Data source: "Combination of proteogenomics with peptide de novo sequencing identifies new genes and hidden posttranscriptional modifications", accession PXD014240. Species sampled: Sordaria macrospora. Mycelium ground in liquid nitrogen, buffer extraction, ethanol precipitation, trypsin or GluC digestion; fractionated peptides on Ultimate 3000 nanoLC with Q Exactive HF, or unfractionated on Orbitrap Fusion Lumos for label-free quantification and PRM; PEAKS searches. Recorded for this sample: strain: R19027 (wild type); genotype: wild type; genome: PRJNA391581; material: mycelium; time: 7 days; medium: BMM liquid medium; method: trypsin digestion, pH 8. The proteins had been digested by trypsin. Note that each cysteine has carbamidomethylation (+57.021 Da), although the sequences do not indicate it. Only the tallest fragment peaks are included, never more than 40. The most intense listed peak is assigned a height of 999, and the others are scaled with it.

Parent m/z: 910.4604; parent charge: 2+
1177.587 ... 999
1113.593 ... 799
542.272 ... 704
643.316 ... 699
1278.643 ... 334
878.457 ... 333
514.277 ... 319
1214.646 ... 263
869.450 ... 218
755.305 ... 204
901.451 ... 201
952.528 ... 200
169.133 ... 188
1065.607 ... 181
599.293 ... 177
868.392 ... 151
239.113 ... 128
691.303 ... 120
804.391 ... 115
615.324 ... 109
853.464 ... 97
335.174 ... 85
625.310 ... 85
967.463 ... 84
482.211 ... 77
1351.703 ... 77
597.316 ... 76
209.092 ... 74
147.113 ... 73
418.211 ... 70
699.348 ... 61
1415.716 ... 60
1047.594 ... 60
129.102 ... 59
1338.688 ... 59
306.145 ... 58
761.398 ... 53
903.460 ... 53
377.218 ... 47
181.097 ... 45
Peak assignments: 147.113 = y1 +K, 335.174 = y3 +GM, 482.211 = y4 +M(ox), 755.305 = y7 +GSE, 868.392 = y8 +I, 967.463 = y9 +V, 1177.587 = y11 +PL, 1278.643 = y12 +T, 1415.716 = y13 +H, 209.092 = b2 +(pyro)-QP, 306.145 = b3 +P, 542.272 = b5 +VH, 643.316 = b6 +T, 853.464 = b8 +PL, 952.528 = b9 +V, 1065.607 = b10 +I, 129.102 = y1-H2O, 418.211 = y4-CH4SO, 691.303 = y7-CH4SO, 804.391 = y8-CH4SO, 903.460 = y9-CH4SO, 1113.593 = y11-CH4SO, 1214.646 = y12-CH4SO, 1351.703 = y13-CH4SO, 699.348 = y13-H2O^2, 625.310 = b6-H2O, 1047.594 = b10-H2O, 181.097 = a2, 514.277 = a5, 615.324 = a6, 878.457 = parent-CH4SO^2, 901.451 = parent-H2O^2, 239.113 = int(HT)
Peptide matches: {"(pyro)-QPPVHTPLVIGSEM(ox)GMK": "strong, 90%", "(pyro)-QPPVHTPLVIGSEMGM(ox)K": "very weak, 5%"}
PTMs: cyclisation to pyroglutamate on the N-terminus and oxidation on M14
Elemental formula: C80H130N20O24S2
Calculated monoisotopic mass: 1818.9008 Da
Intensity explained: 90%
Cleavages seen: 11 of 16
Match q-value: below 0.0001
Source protein: Cyclase (SMACR_03917, A0A8S9A343)
Taxon: Sordaria macrospora
Residues the ladder does not order: Q1-P2, P7-L8, G11-E13, G15-M16